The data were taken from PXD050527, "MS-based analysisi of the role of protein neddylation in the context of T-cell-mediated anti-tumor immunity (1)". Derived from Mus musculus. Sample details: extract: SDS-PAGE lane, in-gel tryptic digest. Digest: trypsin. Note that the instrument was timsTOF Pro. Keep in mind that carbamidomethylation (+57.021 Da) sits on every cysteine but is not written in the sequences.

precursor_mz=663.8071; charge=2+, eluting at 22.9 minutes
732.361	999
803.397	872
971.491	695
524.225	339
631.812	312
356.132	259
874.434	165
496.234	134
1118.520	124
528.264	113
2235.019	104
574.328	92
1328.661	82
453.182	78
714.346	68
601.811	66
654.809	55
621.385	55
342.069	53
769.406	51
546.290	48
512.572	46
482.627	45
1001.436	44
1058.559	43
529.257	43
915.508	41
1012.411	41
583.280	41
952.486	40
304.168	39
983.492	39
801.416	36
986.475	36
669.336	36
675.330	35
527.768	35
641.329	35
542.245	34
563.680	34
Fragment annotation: 732.36 y6 | 803.40 y7 | 971.49 y9 | 524.23 b5 | 631.81 precursor-CH4SO²⁺ | 356.13 b3 | 874.43 y8 | 1118.52 y10 | 453.18 b4 | 714.35 y6-H2O | 654.81 precursor-H2O²⁺ | 546.29 y4 | 529.26 y4-NH3 | 304.17 y2 | 675.33 y5
Candidates:
  [Gln->pyro-Glu]-QPM[Oxidation]PAAGELEER [0.99]
PTMs: cyclisation to pyroglutamate on the N-terminus and oxidation on M3 | Formula: C55H87N15O21S | Theoretical neutral mass: 1325.5922 Da | Cleavages seen: 8 of 11 | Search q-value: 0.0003 | Protein: Formin-like protein 1 (Fmnl1, Q9JL26) | Protein positions: 27-38 | Species: Mus musculus